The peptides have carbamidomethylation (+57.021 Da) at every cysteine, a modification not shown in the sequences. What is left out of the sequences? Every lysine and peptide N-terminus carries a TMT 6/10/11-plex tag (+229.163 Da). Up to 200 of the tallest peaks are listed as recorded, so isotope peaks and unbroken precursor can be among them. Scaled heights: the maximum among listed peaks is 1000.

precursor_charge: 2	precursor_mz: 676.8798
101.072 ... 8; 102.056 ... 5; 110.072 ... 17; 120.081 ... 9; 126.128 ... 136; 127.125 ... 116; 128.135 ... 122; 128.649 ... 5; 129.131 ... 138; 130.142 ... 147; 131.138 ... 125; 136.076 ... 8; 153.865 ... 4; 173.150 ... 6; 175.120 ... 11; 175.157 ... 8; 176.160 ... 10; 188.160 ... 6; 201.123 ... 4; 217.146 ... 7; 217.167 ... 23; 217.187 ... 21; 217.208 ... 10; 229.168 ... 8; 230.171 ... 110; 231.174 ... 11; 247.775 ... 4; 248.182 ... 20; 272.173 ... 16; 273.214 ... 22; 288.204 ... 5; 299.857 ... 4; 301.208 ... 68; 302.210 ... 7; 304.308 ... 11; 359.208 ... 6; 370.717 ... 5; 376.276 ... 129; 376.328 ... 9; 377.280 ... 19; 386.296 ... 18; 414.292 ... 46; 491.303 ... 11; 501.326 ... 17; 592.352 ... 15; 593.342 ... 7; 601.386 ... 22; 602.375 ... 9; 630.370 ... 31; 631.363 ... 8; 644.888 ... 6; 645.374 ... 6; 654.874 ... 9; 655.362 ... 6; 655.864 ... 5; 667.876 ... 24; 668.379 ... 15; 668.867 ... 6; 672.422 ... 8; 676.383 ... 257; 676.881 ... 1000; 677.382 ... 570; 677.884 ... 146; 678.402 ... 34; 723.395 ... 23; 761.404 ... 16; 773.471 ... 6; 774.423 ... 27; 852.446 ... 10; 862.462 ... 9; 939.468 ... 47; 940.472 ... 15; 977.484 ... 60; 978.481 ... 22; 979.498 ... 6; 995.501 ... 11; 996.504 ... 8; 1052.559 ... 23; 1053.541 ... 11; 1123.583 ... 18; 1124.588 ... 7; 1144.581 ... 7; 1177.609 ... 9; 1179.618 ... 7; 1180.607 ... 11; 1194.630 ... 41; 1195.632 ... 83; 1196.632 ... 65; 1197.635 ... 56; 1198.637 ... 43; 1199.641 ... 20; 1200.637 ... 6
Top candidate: ALSETMDK 0.35; or ASLETMDK 0.35
Ions assigned (top candidate): precursor++ at 676.881, precursor++ M+1 at 677.382, reporter ion at 130.142, precursor++ M+2 at 677.884, reporter ion at 129.131, reporter ion at 126.128, y(1) at 376.276, reporter ion at 131.138, reporter ion at 128.135, reporter ion at 127.125, cleaved tag at 230.171, b(1) at 301.208, b(7) at 977.484, y(6) at 939.468, b(2) at 414.292, b(4) at 630.370, precursor-H2O++ at 667.876, y(4) at 723.395, y(7) at 1052.559, b(7) M+1 at 978.481, a(1) at 273.214, y(1) M+1 at 377.280, a(2) at 386.296, b(3) at 501.326, precursor-H2O++ M+1 at 668.379, y(6) M+1 at 940.472, cleaved tag M+1 at 231.174, y(2) at 491.303, y(5) at 852.446, b(6) at 862.462, a(4) at 602.375, b(1) M+1 at 302.210, imm(E) at 102.056, int(LS) at 201.123

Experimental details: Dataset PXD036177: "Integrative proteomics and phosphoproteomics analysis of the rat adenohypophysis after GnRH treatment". Sample origin: Rattus norvegicus. Proteins were digested with trypsin. How were the spectra acquired? On Q Exactive HF, using HCD.